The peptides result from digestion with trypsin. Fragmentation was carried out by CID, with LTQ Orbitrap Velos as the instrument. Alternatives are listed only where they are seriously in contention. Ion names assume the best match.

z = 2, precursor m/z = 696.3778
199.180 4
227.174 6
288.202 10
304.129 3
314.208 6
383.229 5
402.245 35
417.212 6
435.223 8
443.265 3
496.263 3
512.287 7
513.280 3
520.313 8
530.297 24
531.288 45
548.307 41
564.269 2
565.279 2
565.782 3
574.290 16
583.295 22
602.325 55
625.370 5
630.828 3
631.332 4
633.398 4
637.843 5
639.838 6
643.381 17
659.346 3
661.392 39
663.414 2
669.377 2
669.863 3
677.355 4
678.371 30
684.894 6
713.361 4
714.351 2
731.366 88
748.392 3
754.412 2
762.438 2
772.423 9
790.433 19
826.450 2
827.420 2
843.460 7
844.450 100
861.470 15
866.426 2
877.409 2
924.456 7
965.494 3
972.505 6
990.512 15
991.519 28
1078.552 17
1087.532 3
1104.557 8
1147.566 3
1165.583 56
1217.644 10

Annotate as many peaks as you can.
199.180 [a2], 227.174 [b2], 288.202 [y2], 314.208 [b3], 383.229 [b4-H2O], 402.245 [y3], 435.223 [LSSF internal], 496.263 [y8^2], 513.280 [y4-H2O], 520.313 [a5], 530.297 [b5-H2O], 531.288 [y4], 548.307 [b5], 574.290 [y10-H2O^2], 583.295 [y10^2], 602.325 [y5], 630.828 [y11-H2O^2], 631.332 [y11-H2O^2 M+1], 633.398 [a6], 639.838 [y11^2], 643.381 [b6-H2O], 661.392 [b6], 713.361 [y6-H2O], 731.366 [y6], 762.438 [a7], 772.423 [b7-H2O], 790.433 [b7], 827.420 [y7-NH3], 843.460 [b8-H2O], 844.450 [y7], 861.470 [b8], 972.505 [b9-H2O], 990.512 [b9], 991.519 [y8], 1078.552 [y9], 1087.532 [b10-NH3], 1104.557 [b10], 1147.566 [y10-H2O], 1165.583 [y10], 1217.644 [b11]

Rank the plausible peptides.
ILSSFIEAENIR (0.99)

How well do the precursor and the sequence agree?
m/z (calc) = 696.3801; error = -3.3 ppm.

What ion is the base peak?
The ion at m/z 844.450 is y7, corresponding to the last 7 residues (IEAENIR), charge 1+.

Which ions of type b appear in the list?
b2, b3, b5, b6, b7, b8, b9, b10 and b11.